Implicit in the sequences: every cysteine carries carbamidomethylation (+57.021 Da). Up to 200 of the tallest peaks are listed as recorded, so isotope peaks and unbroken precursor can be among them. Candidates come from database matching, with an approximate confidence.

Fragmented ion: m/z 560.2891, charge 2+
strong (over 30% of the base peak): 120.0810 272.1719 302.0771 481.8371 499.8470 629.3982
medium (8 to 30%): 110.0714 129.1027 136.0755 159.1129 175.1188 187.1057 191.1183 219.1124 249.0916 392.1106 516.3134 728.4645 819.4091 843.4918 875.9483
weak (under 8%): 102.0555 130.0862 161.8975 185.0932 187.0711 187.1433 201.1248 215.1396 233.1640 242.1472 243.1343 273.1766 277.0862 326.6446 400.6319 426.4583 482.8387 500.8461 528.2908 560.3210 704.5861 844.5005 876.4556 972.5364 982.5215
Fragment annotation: 175.1188 (y1 +R); 516.3134 (y4 +EVL); 629.3982 (y5 +L); 728.4645 (y6 +V); 843.4918 (y7 +D); 972.5364 (y8 +E); 277.0862 (b2 +M(ox)E); 392.1106 (b3 +D); 249.0916 (a2); 528.2908 (precursor-CH4SO^2+); 102.0555 (immonium E); 844.5005 (y7 M+1)
Top candidate: M(ox)EDVLEVLR (0.99)
Mods: oxidation on M1; Cleavages seen: 6 of 8; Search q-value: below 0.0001; Neutral mass: 1118.564 Da; Order taken from the database: E6-L8

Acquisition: Organism of origin: Arabidopsis thaliana. Sample conditions: strain: Columbia-0; genotype: wild type. The digestion used trypsin. MS instrument: Q Exactive HF | fragmentation: HCD.